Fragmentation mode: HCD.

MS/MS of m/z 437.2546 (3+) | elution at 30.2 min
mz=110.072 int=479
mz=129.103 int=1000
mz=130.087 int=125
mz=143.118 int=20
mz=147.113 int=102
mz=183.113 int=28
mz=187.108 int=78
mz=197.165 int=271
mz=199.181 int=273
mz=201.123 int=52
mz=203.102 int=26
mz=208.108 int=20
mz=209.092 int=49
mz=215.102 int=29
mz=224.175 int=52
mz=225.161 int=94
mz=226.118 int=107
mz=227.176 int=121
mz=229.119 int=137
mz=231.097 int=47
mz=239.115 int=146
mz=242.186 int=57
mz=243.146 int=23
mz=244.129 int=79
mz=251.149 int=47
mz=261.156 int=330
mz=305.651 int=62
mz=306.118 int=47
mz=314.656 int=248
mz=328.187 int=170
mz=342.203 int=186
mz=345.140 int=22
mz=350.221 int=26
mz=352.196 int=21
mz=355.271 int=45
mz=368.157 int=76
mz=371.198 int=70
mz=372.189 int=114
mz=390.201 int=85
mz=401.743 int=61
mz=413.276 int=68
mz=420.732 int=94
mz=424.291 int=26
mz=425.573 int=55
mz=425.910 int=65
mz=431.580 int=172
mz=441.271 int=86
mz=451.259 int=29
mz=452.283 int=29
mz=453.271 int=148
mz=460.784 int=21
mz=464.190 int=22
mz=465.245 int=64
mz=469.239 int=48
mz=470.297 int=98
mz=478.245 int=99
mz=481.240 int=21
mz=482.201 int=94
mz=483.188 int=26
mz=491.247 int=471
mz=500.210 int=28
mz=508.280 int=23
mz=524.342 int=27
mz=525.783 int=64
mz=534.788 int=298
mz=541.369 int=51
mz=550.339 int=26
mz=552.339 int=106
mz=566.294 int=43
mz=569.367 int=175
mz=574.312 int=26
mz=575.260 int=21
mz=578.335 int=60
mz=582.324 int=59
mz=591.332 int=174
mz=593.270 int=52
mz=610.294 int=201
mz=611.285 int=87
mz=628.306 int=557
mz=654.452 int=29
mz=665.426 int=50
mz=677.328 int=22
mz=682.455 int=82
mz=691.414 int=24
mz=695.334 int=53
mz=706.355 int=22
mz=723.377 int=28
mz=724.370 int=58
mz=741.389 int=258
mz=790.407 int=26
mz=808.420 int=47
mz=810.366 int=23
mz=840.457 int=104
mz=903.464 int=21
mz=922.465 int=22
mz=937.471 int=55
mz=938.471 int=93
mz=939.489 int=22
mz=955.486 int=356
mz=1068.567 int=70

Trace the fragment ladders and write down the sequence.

Since the precursor at m/z 437.2546 has charge 3+, its neutral mass is 1308.742 Da.

Starting from water plus a proton (19.018), the y series reads from the C-terminus:
y1 147.113: +128.095 = K
y2 261.156: +114.043 = N
y3 390.201: +129.045 = E
y4 491.247: +101.046 = T
y5 628.306: +137.059 = H
y6 741.389: +113.083 = L/I
y7 840.457: +99.068 = V
y8 955.486: +115.029 = D
y9 1068.567: +113.081 = L/I
What remains between the final y ion and the whole peptide (MH+)? 241.18 = tentatively K + L/I, order unknown

b series | from N-terminus | start H+ (1.007):
b2 242.186: +241.179 = tentatively K + L/I, order unknown
b3 355.271: +113.085 = L/I
b4 470.297: +115.026 = D
b5 569.367: +99.070 = V
b6 682.455: +113.088 = L/I

That gives <gap 241.179>LDVLHTENK; these steps do not settle the rest. L = Leu or Ile.

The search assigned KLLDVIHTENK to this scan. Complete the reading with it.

241.179 Da is KL, whose residues add up to 241.179.
The whole peptide comes to 1308.740 Da, against 1308.742 measured.

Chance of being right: 0.99
Marked peaks:
mz,ion
110.072,Imm-H
129.103,y1-H2O
130.087,y1-NH3
147.113,y1
187.108,int(DV-CO)
199.181,int(LL-CO)
201.123,int(LD-CO)
203.102,int(TE-CO)
215.102,int(DV)
224.175,b2-H2O
225.161,b2-NH3
227.176,int(LL)
229.119,int(LD)
231.097,int(TE)
239.115,int(HT)
242.186,b2
243.146,y2-H2O
244.129,y2-NH3
251.149,int(IH)
261.156,y2
305.651,y5-H2O^2+
314.656,y5^2+
328.187,int(LDV)
342.203,int(LLD)
345.140,int(TEN)
350.221,int(VIH)
352.196,int(IHT)
355.271,b3
368.157,int(HTE)
371.198,y6^2+
372.189,y3-H2O
390.201,y3
401.743,b7-NH3^2+
420.732,y7^2+
431.580,parent-NH3^3+
441.271,int(LLDV)
452.283,b4-H2O
453.271,b4-NH3
460.784,b8^2+
465.245,int(DVIH)
469.239,y8-H2O^2+
470.297,b4
478.245,y8^2+
481.240,int(IHTE)
482.201,int(HTEN)
491.247,y4
525.783,y9-H2O^2+
534.788,y9^2+
541.369,a5
552.339,b5-NH3
569.367,b5
582.324,b10^2+
591.332,y10^2+
610.294,y5-H2O
611.285,y5-NH3
628.306,y5
654.452,a6
665.426,b6-NH3
682.455,b6
723.377,y6-H2O
724.370,y6-NH3
741.389,y6
840.457,y7
937.471,y8-H2O
955.486,y8
1068.567,y9